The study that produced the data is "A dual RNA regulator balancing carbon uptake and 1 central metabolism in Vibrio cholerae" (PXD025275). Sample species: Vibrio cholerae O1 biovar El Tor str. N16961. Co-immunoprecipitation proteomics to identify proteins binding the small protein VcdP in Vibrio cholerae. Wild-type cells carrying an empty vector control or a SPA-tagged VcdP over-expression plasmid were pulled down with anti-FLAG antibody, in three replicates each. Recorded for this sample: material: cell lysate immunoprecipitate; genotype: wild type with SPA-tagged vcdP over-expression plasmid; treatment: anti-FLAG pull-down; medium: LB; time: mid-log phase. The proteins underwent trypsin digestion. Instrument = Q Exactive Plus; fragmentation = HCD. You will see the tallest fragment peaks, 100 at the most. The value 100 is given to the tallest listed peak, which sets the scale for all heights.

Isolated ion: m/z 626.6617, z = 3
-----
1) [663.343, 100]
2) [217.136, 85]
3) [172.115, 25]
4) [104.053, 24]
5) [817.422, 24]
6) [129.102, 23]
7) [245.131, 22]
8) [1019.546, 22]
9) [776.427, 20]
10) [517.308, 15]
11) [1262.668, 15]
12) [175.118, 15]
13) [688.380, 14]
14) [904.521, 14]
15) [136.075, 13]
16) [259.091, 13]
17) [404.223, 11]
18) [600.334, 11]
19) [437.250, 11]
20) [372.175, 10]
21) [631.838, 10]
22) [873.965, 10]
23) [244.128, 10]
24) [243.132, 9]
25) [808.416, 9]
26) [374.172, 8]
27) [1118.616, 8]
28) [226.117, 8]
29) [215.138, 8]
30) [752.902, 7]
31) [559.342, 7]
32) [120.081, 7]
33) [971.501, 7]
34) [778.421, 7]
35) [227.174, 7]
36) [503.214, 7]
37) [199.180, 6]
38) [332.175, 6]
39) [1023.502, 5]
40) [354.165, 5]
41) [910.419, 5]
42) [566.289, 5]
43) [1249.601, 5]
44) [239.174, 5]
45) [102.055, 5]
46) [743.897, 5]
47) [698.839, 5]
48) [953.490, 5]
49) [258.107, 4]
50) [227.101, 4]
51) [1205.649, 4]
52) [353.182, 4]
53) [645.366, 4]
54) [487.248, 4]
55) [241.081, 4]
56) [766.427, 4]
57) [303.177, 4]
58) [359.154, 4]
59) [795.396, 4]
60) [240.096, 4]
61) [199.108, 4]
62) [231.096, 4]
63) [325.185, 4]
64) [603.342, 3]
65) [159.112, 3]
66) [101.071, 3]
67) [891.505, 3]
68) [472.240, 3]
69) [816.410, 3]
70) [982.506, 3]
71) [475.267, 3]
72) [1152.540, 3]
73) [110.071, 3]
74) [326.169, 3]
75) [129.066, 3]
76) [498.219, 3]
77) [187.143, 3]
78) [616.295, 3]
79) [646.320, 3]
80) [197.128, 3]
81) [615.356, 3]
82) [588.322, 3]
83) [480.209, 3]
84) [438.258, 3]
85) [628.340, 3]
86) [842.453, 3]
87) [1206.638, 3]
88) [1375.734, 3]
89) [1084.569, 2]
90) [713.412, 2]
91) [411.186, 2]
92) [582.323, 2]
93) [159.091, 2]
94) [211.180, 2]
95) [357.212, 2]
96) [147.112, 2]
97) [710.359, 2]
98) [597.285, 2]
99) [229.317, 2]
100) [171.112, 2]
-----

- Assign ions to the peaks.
  663.343: y5; 217.136: a2; 104.053: imm(M); 817.422: y14^2; 245.131: b2; 1019.546: y8; 776.427: y6; 1262.668: y11; 175.118: y1; 688.380: y12^2; 904.521: y7; 136.075: imm(Y); 259.091: int EE; 437.250: y3; 372.175: int LEE; 631.838: y11^2; 873.965: y15^2; 244.128: int DK; 243.132: int LE; 808.416: y14-H2O^2; 374.172: b3; 1118.616: y9; 215.138: int LE-CO; 752.902: y13^2; 503.214: b4; 332.175: y5^2; 354.165: int LEE-H2O; 566.289: y4; 102.055: imm(E); 743.897: y13-H2O^2; 227.101: int PE; 1205.649: y10; 241.081: int EE-H2O; 359.154: int GSVD; 199.108: int PE-CO; 231.096: int EE-CO; 616.295: b5; 646.320: y5-NH3; 357.212: int DKI; 171.112: int IG

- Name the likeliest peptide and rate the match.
  MLEEIGSVDKIPEYVR
Probability correct: 99%
Other possibilities: none

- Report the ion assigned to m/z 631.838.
  The peak at m/z 631.838 belongs to y11^2, i.e. the last 11 residues (GSVDKIPEYVR), charge 2+.